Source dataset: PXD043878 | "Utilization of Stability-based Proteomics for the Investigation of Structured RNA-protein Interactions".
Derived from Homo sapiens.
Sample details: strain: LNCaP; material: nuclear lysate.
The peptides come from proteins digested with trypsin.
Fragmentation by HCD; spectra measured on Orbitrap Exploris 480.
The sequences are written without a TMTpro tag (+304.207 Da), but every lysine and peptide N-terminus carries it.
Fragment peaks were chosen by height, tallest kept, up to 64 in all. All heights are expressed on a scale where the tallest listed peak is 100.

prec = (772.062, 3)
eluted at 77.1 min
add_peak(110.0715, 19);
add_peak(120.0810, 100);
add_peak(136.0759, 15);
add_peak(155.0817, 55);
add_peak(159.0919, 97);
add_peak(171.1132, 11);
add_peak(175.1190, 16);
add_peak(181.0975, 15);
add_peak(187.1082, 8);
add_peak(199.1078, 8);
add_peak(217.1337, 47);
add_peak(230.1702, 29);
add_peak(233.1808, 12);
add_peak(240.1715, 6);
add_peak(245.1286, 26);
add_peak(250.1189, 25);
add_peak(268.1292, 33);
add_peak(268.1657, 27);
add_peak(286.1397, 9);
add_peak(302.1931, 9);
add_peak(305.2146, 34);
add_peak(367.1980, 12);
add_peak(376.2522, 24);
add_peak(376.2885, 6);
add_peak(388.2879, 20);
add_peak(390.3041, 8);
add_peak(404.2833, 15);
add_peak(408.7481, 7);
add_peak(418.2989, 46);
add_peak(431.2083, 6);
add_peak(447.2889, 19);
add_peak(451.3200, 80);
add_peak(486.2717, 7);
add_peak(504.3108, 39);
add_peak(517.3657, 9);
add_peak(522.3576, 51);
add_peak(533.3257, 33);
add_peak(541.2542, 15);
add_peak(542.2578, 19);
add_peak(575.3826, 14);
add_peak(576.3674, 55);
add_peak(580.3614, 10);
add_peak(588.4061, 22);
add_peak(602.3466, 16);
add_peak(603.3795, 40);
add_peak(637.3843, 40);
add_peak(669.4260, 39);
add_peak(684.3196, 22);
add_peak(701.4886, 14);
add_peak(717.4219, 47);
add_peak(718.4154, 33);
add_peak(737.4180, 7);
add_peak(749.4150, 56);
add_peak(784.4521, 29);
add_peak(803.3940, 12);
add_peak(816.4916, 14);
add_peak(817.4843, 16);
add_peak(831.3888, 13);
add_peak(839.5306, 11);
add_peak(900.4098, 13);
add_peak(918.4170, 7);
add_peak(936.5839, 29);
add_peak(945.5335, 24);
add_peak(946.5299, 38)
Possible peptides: {"IDC[Trioxidation]FSEVPTSVFGEK": "90%"}
Intensity explained: 30%
Backbone bonds with an ion: 9 of 14
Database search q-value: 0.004
Protein: Nucleolar protein 56 (NOP56, O00567)
Location: 382-396
Ions assigned: imm F at 120.0810, internal-PTS-H2O at 268.1292, internal-PTS at 286.1397, intact tag at 305.2146, a1 at 390.3041, b1 at 418.2989, y1 at 451.3200, b2 at 533.3257, y2 at 580.3614, y3 at 637.3843, b3 at 684.3196, y4 at 784.4521, a4 at 803.3940, b4 at 831.3888, b5-H2O at 900.4098, b5 at 918.4170